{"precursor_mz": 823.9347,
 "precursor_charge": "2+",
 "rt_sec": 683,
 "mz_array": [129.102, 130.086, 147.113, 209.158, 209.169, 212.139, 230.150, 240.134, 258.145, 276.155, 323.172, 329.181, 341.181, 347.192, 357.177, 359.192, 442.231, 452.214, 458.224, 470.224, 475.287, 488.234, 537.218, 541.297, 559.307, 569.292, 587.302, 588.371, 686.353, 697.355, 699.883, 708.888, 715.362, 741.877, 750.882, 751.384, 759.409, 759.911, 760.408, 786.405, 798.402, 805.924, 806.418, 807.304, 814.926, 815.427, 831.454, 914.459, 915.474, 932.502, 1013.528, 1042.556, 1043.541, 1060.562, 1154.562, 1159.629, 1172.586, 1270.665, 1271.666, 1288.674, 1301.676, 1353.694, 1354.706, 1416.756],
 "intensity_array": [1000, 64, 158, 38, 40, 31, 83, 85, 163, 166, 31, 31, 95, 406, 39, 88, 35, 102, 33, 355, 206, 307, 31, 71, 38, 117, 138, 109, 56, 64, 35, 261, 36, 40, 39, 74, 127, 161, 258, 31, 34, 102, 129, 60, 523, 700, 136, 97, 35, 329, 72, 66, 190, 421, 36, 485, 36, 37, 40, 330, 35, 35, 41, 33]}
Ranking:
1. ETKEVQTNELKAEK, probability 0.99
Mods: none | Chemical formula: C69H119N19O27 | Monoisotopic mass: 1645.8523 Da | Mass error: +1.6 ppm | Protein's organism: Homo sapiens | Residues whose order the peaks leave open: N8-E9
Peak annotations:
m/z 129.102: y1-H2O
m/z 130.086: y1-NH3
m/z 147.113: y1
m/z 212.139: TK-H2O internal
m/z 230.150: TK internal
m/z 258.145: y2-H2O
m/z 276.155: y2
m/z 329.181: y3-H2O
m/z 341.181: b3-H2O
m/z 347.192: y3
m/z 357.177: EVQ internal
m/z 359.192: b3
m/z 458.224: EVQT internal
m/z 470.224: b4-H2O
m/z 475.287: y4
m/z 488.234: b4
m/z 559.307: a5
m/z 569.292: b5-H2O
m/z 587.302: b5
m/z 588.371: y5
m/z 686.353: b12++
m/z 697.355: b6-H2O
m/z 699.883: y12-H2O++
m/z 708.888: y12++
m/z 715.362: b6
m/z 741.877: b13-H2O++
m/z 750.882: b13++
m/z 759.409: y13++
m/z 759.911: y13++ iso1
m/z 760.408: y13++ iso2
m/z 798.402: b7-H2O
m/z 814.926: precursor-H2O++
m/z 815.427: precursor-NH3++
m/z 831.454: y7
m/z 915.474: y8-NH3
m/z 932.502: y8
m/z 1042.556: y9-H2O
m/z 1043.541: y9-NH3
m/z 1060.562: y9
m/z 1154.562: b10-H2O
m/z 1159.629: y10
m/z 1172.586: b10
m/z 1270.665: y11-H2O
m/z 1271.666: y11-H2O iso1
m/z 1288.674: y11
m/z 1353.694: b12-H2O
m/z 1354.706: b12-H2O iso1
m/z 1416.756: y12

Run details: organism=Homo sapiens. Sample details: material: right atrium biopsy; clinical group: mitral valve regurgitation; fraction: 6. For digestion, trypsin was used. The instrument was Q Exactive, and the fragmentation method was HCD.